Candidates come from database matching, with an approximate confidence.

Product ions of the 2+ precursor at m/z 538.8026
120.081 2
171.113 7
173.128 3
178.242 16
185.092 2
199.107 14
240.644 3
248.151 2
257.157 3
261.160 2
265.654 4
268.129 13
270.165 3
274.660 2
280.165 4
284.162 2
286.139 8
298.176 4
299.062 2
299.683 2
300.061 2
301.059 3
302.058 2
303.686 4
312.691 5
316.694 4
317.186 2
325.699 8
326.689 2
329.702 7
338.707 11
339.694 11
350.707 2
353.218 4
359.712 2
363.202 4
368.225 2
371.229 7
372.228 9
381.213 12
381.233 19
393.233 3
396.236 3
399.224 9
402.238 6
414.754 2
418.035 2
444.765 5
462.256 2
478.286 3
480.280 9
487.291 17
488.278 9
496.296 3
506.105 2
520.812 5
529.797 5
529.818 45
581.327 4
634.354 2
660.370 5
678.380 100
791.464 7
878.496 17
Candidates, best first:
* TPSLPTPPTR(+10) [99%]
Elemental formula: C41[13C]6H79N9[15N]4O15; Calculated mass: 1075.5901 Da; Intensity explained: 51%; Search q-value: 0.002; Protein's organism: Homo sapiens; Neutral mass: 1075.591 Da; Order not fixed by the main ion series: P7-R10
Interpreted peaks: 480.280 is y4 | 581.327 is y5 | 678.380 is y6 | 339.694 is y6++ | 791.464 is y7 | 396.236 is y7++ | 878.496 is y8 | 488.278 is y9++ | 199.107 is b2 | 286.139 is b3 | 399.224 is b4 | 660.370 is y6-H2O | 268.129 is b3-H2O | 381.213 is b4-H2O | 171.113 is a2 | 371.229 is a4 | 529.797 is prec-H2O++ | 185.092 is PS internal | 280.165 is PSL-H2O internal | 298.176 is PSL internal

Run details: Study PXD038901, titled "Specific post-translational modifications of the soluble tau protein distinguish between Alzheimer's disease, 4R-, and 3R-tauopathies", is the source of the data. The analysed material came from Homo sapiens. Recorded for this sample: material: post mortem brain cortex. The proteins underwent trypsin digestion. Setup: Orbitrap Fusion Lumos, HCD.